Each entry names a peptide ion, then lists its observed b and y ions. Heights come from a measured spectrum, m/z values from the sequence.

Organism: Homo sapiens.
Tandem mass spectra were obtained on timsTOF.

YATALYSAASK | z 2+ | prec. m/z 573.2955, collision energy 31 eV
234.1448	9	y(2)
235.1077	29	b(2)
305.1819	22	y(3)
336.1554	59	b(3)
376.2191	3	y(4)
407.1925	16	b(4)
463.2511	43	y(5)
520.2766	12	b(5)
626.3144	100	y(6)
683.3399	9	b(6)
739.3985	85	y(7)
770.3719	8	b(7)
810.4356	78	y(8)
911.4833	85	y(9)
912.4462	5	b(9)
982.5204	24	y(10)

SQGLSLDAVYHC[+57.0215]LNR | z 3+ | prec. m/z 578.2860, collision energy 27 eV
562.2766	28	y(4)
574.2693	77	y(9)(2+)
674.3273	100	y(11)(2+)
699.3355	52	y(5)
730.8694	64	y(12)(2+)
759.3801	94	y(13)(2+)
862.3988	30	y(6)
961.4672	49	y(7)
1032.5044	54	y(8)

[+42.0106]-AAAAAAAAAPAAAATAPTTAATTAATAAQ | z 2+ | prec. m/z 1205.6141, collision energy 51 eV
327.1663	16	b(4)
398.2034	34	b(5)
469.2405	95	b(6)
540.2776	100	b(7)
611.3148	62	b(8)
682.3519	52	b(9)
734.3679	28	y(8)
779.4046	22	b(10)
876.4421	27	y(10)
921.4789	30	b(12)
992.5160	45	b(13)
1063.5531	12	b(14)
1175.5902	87	y(13)
1246.6273	19	y(14)
1418.7122	21	y(16)

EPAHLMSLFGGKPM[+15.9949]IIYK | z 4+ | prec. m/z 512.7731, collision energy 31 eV
310.1761	41	y(2)
340.1653	42	b(6)(2+)
423.2602	21	y(3)
454.7673	48	y(7)(2+)
511.7888	49	y(9)(2+)
536.3442	30	y(4)
542.2682	20	b(10)(2+)
548.2827	34	b(5)
585.3230	100	y(10)(2+)
679.3232	16	b(6)
683.3796	19	y(5)
685.3810	19	y(12)(2+)
766.3552	24	b(7)
780.4324	47	y(6)
908.5274	17	y(7)
965.5488	11	y(8)
1022.5703	26	y(9)
1169.6387	25	y(10)

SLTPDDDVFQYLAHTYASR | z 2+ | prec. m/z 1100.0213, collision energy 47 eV
262.1510	46	y(2)
496.2514	29	y(4)
597.2991	100	y(5)
629.2777	83	b(6)
734.3580	84	y(6)
744.3046	47	b(7)
805.3951	41	y(7)
843.3730	58	b(8)
918.4792	52	y(8)
990.4415	53	b(9)
1081.5425	50	y(9)
1209.6011	45	y(10)
1281.5634	32	b(11)
1356.6696	72	y(11)
1394.6475	64	b(12)
1570.7649	60	y(13)
1685.7919	56	y(14)

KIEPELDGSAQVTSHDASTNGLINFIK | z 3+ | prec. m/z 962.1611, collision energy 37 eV
260.1969	25	y(2)
371.2289	60	b(3)
407.2653	24	y(3)
468.2816	25	b(4)
521.3082	32	y(4)
597.3243	29	b(5)
684.8539	35	b(13)(2+)
710.4083	19	b(6)
747.4763	21	y(6)
796.8994	20	b(15)(2+)
804.4978	17	y(7)
809.4152	58	y(15)(2+)
825.4352	57	b(7)
854.4128	39	b(16)(2+)
889.9314	55	b(17)(2+)
918.5407	26	y(8)
933.4474	38	b(18)(2+)
958.4973	32	y(18)(2+)
1030.5240	27	y(20)(2+)
1040.5259	29	b(10)
1069.5034	29	b(21)(2+)
1088.0375	31	y(21)(2+)
1106.6205	26	y(10)
1126.0455	61	b(22)(2+)
1177.6576	15	y(11)
1209.1008	36	y(23)(2+)
1239.6090	18	b(24)(2+)
1257.6272	100	y(24)(2+)
1292.6844	25	y(12)
1378.6906	19	y(26)(2+)
1429.7434	12	y(13)
1455.7325	23	b(14)

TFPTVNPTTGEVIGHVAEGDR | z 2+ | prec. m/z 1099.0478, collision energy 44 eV
546.2922	73	b(5)
660.3351	62	b(6)
783.3744	54	y(7)
1052.5483	100	y(10)
1145.5474	76	b(11)
1339.6600	85	y(13)
1651.8035	70	y(16)

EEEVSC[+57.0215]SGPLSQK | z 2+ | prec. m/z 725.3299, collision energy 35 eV
362.2034	48	y(3)
388.1350	46	b(3)
487.2035	27	b(4)
572.3402	100	y(5)
629.3617	28	y(6)
716.3937	31	y(7)
876.4244	45	y(8)
963.4564	25	y(9)
1191.5674	28	y(11)

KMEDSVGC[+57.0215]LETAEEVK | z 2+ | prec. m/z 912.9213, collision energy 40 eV
375.2238	84	y(3)
389.1853	89	b(3)
504.2122	32	b(4)
504.2664	88	y(4)
575.3035	78	y(5)
591.2443	100	b(5)
690.3127	96	b(6)
805.3938	52	y(7)
907.3648	52	b(8)
1135.5299	51	y(10)
1149.4915	27	b(10)
1234.5984	42	y(11)
1321.5763	77	b(12)

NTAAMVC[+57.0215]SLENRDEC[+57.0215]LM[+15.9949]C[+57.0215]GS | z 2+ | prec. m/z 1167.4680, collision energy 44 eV
358.1721	67	b(4)
470.1374	69	y(4)
583.2214	100	y(5)
588.2810	64	b(6)
743.2521	67	y(6)
748.3116	69	b(7)
872.2947	43	y(7)
987.3217	68	y(8)
1257.4657	77	y(10)
1591.6840	49	b(14)

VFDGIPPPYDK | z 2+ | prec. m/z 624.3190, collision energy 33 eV
262.1397	26	y(2)
362.1711	18	b(3)
419.1925	22	b(4)
425.2031	14	y(3)
522.2559	20	y(4)
532.2766	18	b(5)
619.3086	17	y(5)
629.3293	8	b(6)
716.3614	100	y(6)
886.4669	29	y(8)
1001.4938	33	y(9)
1101.5251	9	b(10)
1148.5623	22	y(10)

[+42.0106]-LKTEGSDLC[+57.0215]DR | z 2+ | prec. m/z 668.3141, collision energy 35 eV
284.1969	76	b(2)
290.1459	55	y(2)
385.2445	49	b(3)
563.2606	38	y(4)
678.2875	32	y(5)
765.3196	16	y(6)
773.3676	41	b(7)
822.3411	56	y(7)
951.3836	100	y(8)
1052.4313	66	y(9)
1180.5262	20	y(10)

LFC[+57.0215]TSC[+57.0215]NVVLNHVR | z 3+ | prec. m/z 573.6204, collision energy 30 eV
261.1598	27	b(2)
274.1874	31	y(2)
319.6903	22	y(5)(2+)
369.2245	42	y(6)(2+)
411.2463	24	y(3)
421.1904	45	b(3)
522.2381	30	b(4)
525.2892	72	y(4)
599.3115	51	y(10)(2+)
609.2701	11	b(5)
638.3733	61	y(5)
649.8353	41	y(11)(2+)
723.3369	25	b(12)(2+)
729.8506	80	y(12)(2+)
737.4417	92	y(6)
769.3008	16	b(6)
803.3849	100	y(13)(2+)
836.5101	36	y(7)
883.3437	19	b(7)
950.5530	20	y(8)
982.4121	25	b(8)
1081.4805	22	b(9)
1110.5836	34	y(9)
1197.6157	17	y(10)
1298.6633	10	y(11)